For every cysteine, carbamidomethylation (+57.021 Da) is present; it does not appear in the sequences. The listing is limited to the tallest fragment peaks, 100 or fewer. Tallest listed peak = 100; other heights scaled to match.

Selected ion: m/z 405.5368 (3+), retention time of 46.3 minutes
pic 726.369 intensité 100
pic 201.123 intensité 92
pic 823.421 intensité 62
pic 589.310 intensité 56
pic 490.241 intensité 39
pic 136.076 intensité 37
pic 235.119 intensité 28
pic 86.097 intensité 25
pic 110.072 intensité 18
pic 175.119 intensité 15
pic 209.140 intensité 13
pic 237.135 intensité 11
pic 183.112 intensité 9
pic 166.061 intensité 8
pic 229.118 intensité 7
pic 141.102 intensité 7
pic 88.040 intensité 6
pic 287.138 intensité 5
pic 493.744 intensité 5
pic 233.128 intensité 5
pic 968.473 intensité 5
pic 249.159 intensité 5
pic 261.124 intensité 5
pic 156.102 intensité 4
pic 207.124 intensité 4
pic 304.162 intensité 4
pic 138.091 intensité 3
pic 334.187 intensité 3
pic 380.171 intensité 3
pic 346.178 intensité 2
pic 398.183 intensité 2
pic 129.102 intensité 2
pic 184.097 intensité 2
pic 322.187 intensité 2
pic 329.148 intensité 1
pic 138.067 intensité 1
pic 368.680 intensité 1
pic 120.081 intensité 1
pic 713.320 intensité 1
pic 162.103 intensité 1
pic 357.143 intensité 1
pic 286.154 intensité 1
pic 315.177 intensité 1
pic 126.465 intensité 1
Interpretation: DLYPHVWER - 99%
Calculated mass: 1213.5880 Da
Bond coverage: 7 of 8
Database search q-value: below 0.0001
Protein match: Alpha-mannosidase (SMACR_00353, A0A8S8ZHH8)
Species: Sordaria macrospora
Precursor neutral mass: 1213.589 Da
Fragment ions: 86.097 = imm. L/I | 88.040 = a1 | 110.072 = imm. H | 136.076 = imm. Y | 175.119 = y1 | 201.123 = a2 | 207.124 = PH-CO internal | 209.140 = HV-CO internal | 229.118 = b2 | 233.128 = YP-CO internal | 235.119 = PH internal | 237.135 = HV internal | 261.124 = YP internal | 286.154 = y2-H2O | 287.138 = y2-NH3 | 304.162 = y2 | 334.187 = PHV internal | 398.183 = YPH internal | 490.241 = y3 | 493.744 = y7++ | 589.310 = y4 | 726.369 = y5 | 823.421 = y6 | 968.473 = y7-H2O

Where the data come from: This one is from Sordaria macrospora. Experimental condition: strain: R19027 (wild type); genotype: wild type; genome: PRJNA391581; material: mycelium; time: 7 days; medium: BMM liquid medium; method: trypsin digestion, pH 8. The digestion used trypsin.